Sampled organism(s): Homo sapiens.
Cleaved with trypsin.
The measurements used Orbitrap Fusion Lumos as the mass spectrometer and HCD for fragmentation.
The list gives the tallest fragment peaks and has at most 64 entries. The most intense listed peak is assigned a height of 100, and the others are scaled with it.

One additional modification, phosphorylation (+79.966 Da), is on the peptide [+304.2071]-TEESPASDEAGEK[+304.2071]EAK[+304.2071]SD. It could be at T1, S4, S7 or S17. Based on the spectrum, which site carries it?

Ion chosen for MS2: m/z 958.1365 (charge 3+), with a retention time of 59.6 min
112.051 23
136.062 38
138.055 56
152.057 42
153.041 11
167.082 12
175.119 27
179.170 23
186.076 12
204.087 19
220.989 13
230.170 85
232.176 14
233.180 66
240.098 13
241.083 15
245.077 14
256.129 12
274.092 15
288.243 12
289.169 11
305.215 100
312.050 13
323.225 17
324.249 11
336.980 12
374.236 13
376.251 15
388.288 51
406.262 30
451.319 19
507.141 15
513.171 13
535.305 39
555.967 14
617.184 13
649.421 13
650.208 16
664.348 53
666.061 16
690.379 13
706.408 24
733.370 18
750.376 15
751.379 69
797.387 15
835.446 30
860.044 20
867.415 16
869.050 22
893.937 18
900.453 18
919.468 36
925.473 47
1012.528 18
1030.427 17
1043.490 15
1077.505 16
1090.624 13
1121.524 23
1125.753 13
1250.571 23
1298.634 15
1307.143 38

ion(s): b8 at 1121.524 and b9 at 1250.571 | fits: S17 | does not fit: S7. The fragment evidence, b4 at 751.379, b6 at 919.468 and b9 at 1250.571, agrees with S17 but not with S4. Localization to S17 is in line with b2 at 535.305, b3 at 664.348 and b4 at 751.379; localization to T1 is not. It sits on S17: [+304.2071]-TEESPASDEAGEK[+304.2071]EAK[+304.2071]S[+79.9663]D.

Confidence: confident, 99%
Peak annotations: 256.13 internal SPA, 305.22 whole tag, 406.26 b1, 535.31 b2, 664.35 b3, 706.41 y4-H3PO4, 733.37 b4-H2O, 751.38 b4, 835.45 y5-H3PO4, 919.47 b6, 925.47 prec-H3PO4(3+), 1012.53 y14-H3PO4(2+), 1121.52 b8, 1250.57 b9